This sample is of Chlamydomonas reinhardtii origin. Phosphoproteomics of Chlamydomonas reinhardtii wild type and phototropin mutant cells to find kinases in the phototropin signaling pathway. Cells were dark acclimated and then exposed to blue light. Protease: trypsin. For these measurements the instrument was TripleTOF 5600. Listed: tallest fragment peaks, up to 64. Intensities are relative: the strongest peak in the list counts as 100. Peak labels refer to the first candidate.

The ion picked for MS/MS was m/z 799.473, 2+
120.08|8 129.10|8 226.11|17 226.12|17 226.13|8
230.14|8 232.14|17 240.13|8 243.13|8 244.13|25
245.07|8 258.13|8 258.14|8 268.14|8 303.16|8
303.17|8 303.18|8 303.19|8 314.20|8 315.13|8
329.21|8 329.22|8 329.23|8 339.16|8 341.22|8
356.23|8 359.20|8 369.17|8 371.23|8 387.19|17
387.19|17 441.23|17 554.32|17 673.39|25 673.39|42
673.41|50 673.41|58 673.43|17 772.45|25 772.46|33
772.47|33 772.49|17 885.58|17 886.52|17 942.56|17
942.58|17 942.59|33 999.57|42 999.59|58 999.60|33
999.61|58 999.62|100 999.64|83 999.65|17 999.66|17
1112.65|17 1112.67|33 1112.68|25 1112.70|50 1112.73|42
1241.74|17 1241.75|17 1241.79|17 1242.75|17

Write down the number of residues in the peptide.
Number of residues: 17.

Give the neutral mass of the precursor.
Taking the proton mass 1.00728 off the m/z and then multiplying by 2 gives 1596.931 Da.

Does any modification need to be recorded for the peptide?
None.

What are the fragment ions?
232.14 [y2 +GR] | 303.18 [y3 +A] | 673.39 [y7] | 772.47 [y8 +V] | 942.58 [y10 +GL] | 999.59 [y11 +G] | 1112.67 [y12 +L] | 1241.74 [y13 +E] | 244.13 [b3 +VSG] | 226.12 [b3-18]

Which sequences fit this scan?
  VSGLELGGLVGSLIAGR	high

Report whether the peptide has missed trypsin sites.
None present.

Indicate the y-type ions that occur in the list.
y2, y3, y7, y8, y10, y11, y12 and y13.

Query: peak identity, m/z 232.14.
m/z 232.14 corresponds to y2, i.e. the last 2 residues (GR), charge 1+.

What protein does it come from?
Major facilitator superfamily (MFS) profile domain-containing protein (CHLRE_16g688850v5, A0A2K3CU49), residues 439 to 455.